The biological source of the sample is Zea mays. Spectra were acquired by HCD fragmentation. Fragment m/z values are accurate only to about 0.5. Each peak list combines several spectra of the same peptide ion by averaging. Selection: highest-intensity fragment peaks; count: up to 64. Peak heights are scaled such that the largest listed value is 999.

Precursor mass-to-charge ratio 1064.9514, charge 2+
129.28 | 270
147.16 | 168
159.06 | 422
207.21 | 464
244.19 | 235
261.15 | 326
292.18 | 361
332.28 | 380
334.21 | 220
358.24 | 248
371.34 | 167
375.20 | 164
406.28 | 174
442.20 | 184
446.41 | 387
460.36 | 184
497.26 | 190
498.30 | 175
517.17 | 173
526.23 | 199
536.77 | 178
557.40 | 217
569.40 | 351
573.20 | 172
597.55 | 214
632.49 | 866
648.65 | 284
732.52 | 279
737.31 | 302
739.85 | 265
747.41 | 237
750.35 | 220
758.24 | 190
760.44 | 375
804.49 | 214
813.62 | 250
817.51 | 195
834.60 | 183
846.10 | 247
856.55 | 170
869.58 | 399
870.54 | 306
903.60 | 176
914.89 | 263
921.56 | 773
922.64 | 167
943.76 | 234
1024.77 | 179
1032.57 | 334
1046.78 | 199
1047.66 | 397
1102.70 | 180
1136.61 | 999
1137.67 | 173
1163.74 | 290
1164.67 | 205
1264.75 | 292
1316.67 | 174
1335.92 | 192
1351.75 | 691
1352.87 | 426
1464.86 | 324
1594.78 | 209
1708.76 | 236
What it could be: {"SFGEGGGWSQSQSSDWNANK": "confident"}
Mods: none | Chemical formula: C90H125N27O34 | Theoretical neutral mass: 2127.8882 Da | Order not shown by the fragments: S1-G3, G7-W8, S11-Q12
Identified fragments: {"y1-H2O": 129.28, "y1": 147.16, "Imm-W": 159.06, "a2": 207.21, "y2-NH3": 244.19, "y2": 261.15, "b3": 292.18, "y3": 332.28, "y4": 446.41, "b5-H2O": 460.36, "y5": 632.49, "y6": 747.41, "b8-H2O": 760.44, "y7-NH3 or y15-H2O^2": 817.51, "y7": 834.60, "y16-H2O^2": 846.10, "y8-H2O": 903.60, "y8": 921.56, "y8 iso1": 922.64, "y9-NH3": 1032.57, "y10": 1136.61, "y10 iso1": 1137.67, "y11": 1264.75, "y12": 1351.75, "y12 iso1": 1352.87, "y14": 1594.78, "y16": 1708.76}